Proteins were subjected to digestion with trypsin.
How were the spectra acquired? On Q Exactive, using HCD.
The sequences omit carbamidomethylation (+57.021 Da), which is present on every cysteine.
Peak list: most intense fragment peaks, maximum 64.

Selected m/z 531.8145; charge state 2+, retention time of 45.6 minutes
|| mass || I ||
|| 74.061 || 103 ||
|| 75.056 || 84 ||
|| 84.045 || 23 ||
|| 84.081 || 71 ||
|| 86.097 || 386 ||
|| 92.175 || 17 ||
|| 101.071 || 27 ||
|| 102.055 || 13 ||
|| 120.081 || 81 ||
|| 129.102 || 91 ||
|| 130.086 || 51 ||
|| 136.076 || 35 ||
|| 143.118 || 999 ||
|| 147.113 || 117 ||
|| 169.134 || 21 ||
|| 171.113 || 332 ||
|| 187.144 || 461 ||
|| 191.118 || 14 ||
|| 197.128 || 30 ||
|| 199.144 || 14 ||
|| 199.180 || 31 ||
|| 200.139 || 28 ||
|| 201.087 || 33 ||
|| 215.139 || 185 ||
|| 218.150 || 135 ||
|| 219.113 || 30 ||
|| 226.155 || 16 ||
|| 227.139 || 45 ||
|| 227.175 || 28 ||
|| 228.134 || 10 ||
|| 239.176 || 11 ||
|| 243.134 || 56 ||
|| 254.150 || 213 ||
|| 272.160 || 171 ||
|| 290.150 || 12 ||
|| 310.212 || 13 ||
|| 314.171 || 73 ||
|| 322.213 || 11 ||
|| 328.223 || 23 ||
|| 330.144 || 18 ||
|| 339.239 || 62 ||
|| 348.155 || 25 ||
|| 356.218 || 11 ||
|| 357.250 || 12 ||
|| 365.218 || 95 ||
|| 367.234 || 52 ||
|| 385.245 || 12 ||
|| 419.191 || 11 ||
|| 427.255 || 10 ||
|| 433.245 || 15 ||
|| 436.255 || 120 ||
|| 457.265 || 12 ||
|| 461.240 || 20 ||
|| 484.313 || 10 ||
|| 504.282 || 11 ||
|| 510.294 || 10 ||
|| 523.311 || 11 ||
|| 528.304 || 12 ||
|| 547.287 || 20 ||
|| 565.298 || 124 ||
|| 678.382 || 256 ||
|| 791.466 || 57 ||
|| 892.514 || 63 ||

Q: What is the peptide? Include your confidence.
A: GITLLEAFAK
Reliability: 99%

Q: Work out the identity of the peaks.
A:
147.113,y1 +K
218.150,y2 +A
365.218,y3 +F
436.255,y4 +A
565.298,y5 +E
678.382,y6 +L
791.466,y7 +L
892.514,y8 +T
171.113,b2 +GI
272.160,b3 +T
385.245,b4 +L
129.102,y1-H2O
130.086,y1-NH3
200.139,y2-H2O
547.287,y5-H2O
254.150,b3-H2O
367.234,b4-H2O
143.118,a2
357.250,a4
187.144,internal-IT-CO
191.118,internal-AF-CO
197.128,internal-IT-H2O
199.180,internal-LL-CO
201.087,internal-EA
215.139,internal-IT
219.113,internal-AF
227.175,internal-LL
243.134,internal-LE
290.150,internal-AFA
310.212,internal-ITL-H2O
314.171,internal-LEA
328.223,internal-ITL
330.144,internal-EAF-H2O
348.155,internal-EAF
356.218,internal-LLE
419.191,internal-EAFA
427.255,internal-LLEA
457.265,internal-TLLE
461.240,internal-LEAF
74.061,T immonium
84.045,E-H2O immonium
84.081,K-NH3 immonium
86.097,L/I immonium
102.055,E immonium
120.081,F immonium

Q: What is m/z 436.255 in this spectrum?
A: m/z 436.255: y4, the last 4 residues (AFAK), charge 1+.